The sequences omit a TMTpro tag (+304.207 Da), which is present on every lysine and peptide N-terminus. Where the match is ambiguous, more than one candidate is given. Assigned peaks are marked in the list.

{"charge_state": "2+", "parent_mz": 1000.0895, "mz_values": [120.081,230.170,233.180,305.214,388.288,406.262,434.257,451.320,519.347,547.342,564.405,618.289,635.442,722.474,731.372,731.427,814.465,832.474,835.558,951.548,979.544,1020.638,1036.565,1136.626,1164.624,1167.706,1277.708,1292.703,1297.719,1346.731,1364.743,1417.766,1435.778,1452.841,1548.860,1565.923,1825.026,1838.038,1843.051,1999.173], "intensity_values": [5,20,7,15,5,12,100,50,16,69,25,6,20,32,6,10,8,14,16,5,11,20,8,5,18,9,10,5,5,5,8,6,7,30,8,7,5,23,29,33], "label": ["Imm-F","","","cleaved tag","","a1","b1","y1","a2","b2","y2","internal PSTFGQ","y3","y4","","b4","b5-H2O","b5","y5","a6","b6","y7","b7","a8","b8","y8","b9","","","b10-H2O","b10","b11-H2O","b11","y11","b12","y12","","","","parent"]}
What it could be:
1) ELPSTFGQLSALK (confidence 99%)
Modifications: only the fixed ones; Theoretical neutral mass: 1998.1647 Da; Error: -0.1 ppm; Explained intensity: 85%; Bond coverage: 11 of 12; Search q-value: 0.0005; From protein: Leucine-rich repeat-containing protein 57 (LRRC57, Q8N9N7); Organism: Homo sapiens; Order not shown by the fragments: P3-S4

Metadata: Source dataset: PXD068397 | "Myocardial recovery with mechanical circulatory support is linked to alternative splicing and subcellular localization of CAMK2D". Sample source (organism): Homo sapiens. The peptides result from digestion with trypsin. Spectra were acquired on Q Exactive HF-X. Peaks come from MaxQuant's processed lists, in which most multiply charged fragments are given as 1+.